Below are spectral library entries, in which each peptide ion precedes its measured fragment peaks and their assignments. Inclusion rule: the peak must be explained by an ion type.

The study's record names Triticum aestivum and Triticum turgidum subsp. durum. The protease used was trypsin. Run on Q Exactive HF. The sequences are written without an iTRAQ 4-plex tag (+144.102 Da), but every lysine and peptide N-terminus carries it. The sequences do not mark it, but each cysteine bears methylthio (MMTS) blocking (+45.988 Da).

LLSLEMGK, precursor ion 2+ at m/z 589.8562
145.109 32% (whole tag); 230.198 9% (a1); 258.193 17% (b1); 291.214 12% (y1)
348.235 20% (y2); 440.299 12% (b3-H2O); 458.307 8% (b3); 479.275 26% (y3)
608.318 19% (y4); 700.435 9% (b5); 721.404 15% (y5); 808.431 36% (y6)
921.519 36% (y7); 1178.701 100% (precursor)
Estimated probability: 99%